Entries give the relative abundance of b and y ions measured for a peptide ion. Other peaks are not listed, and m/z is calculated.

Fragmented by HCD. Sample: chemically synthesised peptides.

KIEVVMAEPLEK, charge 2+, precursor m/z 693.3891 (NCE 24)
1257.676,46.4 "y11"
1239.665,14.9 "b11"
1144.592,100.0 "y10"
1110.623,13.8 "b10"
1015.549,40.8 "y9"
916.481,69.3 "y8"
900.486,45.0 "b8"
817.412,77.1 "y7"
771.443,17.2 "b7"
700.406,20.4 "b6"
686.372,39.1 "y6"
629.342,2.2 "y11(2+)"
615.335,14.1 "y5"
569.366,39.6 "b5"
499.273,3.8 "b9(2+)"
486.292,65.1 "y4"
470.297,31.9 "b4"
450.747,1.0 "b8(2+)"
371.229,19.9 "b3"
276.155,14.7 "y2"
242.186,24.1 "b2"
147.113,12.8 "y1"

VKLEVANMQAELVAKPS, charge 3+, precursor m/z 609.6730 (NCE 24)
1496.814,4.5 "b14"
1425.777,4.1 "b13"
1326.709,3.9 "b12"
1213.625,9.6 "b11"
1187.609,0.7 "y11"
1084.582,7.5 "b10"
1073.566,0.9 "y10"
1013.545,10.6 "b9"
942.525,6.3 "y9"
885.486,14.7 "b8"
864.472,2.6 "y16(2+)"
814.467,40.5 "y8"
812.958,9.2 "b15(2+)"
800.424,1.6 "y15(2+)"
754.446,21.2 "b7"
748.911,4.3 "b14(2+)"
743.430,32.3 "y7"
713.392,7.9 "b13(2+)"
679.361,0.7 "y13(2+)"
663.858,21.2 "b12(2+)"
640.403,10.6 "b6"
629.827,1.2 "y12(2+)"
614.387,54.7 "y6"
607.316,31.0 "b11(2+)"
569.366,15.3 "b5"
542.795,20.4 "b10(2+)"
537.287,5.5 "y10(2+)"
507.276,24.4 "b9(2+)"
501.303,70.1 "y5"
471.766,5.8 "y9(2+)"
470.297,13.6 "b4"
443.247,10.6 "b8(2+)"
407.737,5.7 "y8(2+)"
402.235,53.3 "y4"
377.727,4.8 "b7(2+)"
372.219,4.3 "y7(2+)"
341.255,2.0 "b3"
331.198,28.6 "y3"
307.697,10.4 "y6(2+)"
251.155,5.4 "y5(2+)"
228.171,8.6 "b2"
203.103,100.0 "y2"
106.050,2.3 "y1"

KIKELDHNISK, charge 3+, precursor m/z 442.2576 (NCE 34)
1083.579,7.5 "y9"
978.537,6.8 "b8"
955.484,68.2 "y8"
864.494,7.8 "b7"
826.442,41.6 "y7"
727.435,11.8 "b6"
713.358,30.6 "y6"
612.408,4.3 "b5"
598.835,39.0 "y10(2+)"
598.331,55.0 "y5"
589.830,15.3 "b10(2+)"
546.314,11.5 "b9(2+)"
542.293,81.1 "y9(2+)"
499.324,3.5 "b4"
489.772,70.1 "b8(2+)"
478.246,7.8 "y8(2+)"
461.272,51.9 "y4"
432.751,26.9 "b7(2+)"
413.725,8.5 "y7(2+)"
370.281,3.2 "b3"
357.182,8.8 "y6(2+)"
347.229,19.5 "y3"
299.669,30.0 "y5(2+)"
242.186,26.0 "b2"
234.145,100.0 "y2"
147.113,63.4 "y1"

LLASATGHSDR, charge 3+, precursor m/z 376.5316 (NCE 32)
901.412,11.3 "y9"
830.375,38.7 "y8"
743.343,44.0 "y7"
672.306,88.4 "y6"
571.258,100.0 "y5"
514.237,39.3 "y4"
507.752,1.8 "y10(2+)"
451.210,21.2 "y9(2+)"
415.691,40.5 "y8(2+)"
377.178,60.9 "y3"
372.175,30.8 "y7(2+)"
336.657,59.7 "y6(2+)"
298.213,0.8 "b3"
290.146,7.3 "y2"
286.133,32.3 "y5(2+)"
257.622,42.2 "y4(2+)"
227.175,25.6 "b2"
175.119,53.7 "y1"

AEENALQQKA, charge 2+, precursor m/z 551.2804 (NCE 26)
1030.516,3.1 "y9"
1012.506,2.6 "b9"
901.474,82.5 "y8"
772.431,50.2 "y7"
756.352,7.5 "b7"
658.388,33.9 "y6"
628.294,14.0 "b6"
587.351,54.0 "y5"
515.762,7.4 "y9(2+)"
515.210,29.0 "b5"
506.757,5.5 "b9(2+)"
474.267,41.1 "y4"
451.241,16.1 "y8(2+)"
444.173,11.4 "b4"
386.719,2.0 "y7(2+)"
346.208,29.0 "y3"
330.130,20.1 "b3"
329.698,0.6 "y6(2+)"
218.150,34.3 "y2"
201.087,100.0 "b2"

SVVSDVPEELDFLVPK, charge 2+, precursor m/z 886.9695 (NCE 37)
1487.763,0.9 "y13"
1400.731,0.7 "y12"
1285.704,0.9 "y11"
1186.635,13.8 "y10"
1089.583,1.7 "y9"
960.540,2.0 "y8"
831.497,1.3 "y7"
718.413,2.6 "y6"
684.356,0.6 "b7"
603.386,6.7 "y5"
593.821,2.6 "y10(2+)"
587.304,1.7 "b6"
488.235,12.8 "b5"
456.318,3.4 "y4"
373.208,10.4 "b4"
343.234,7.9 "y3"
286.176,28.5 "b3"
244.166,59.0 "y2"
187.108,100.0 "b2"
147.113,7.1 "y1"

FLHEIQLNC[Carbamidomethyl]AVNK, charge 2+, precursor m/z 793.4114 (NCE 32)
1325.667,24.4 "b11"
1325.663,24.4 "y11"
1226.599,16.1 "b10"
1155.562,6.9 "b9"
1059.562,65.9 "y9"
995.531,6.0 "b8"
946.477,42.1 "y8"
881.488,26.4 "b7"
818.419,30.9 "y7"
768.404,35.9 "b6"
705.335,31.7 "y6"
663.337,100.0 "b11(2+)"
663.335,100.0 "y11(2+)"
640.345,39.3 "b5"
591.292,25.0 "y5"
578.284,16.7 "b9(2+)"
527.261,75.0 "b4"
398.219,99.2 "b3"
360.224,22.9 "y3"
261.160,79.1 "b2"
261.156,79.1 "y2"
147.113,40.1 "y1"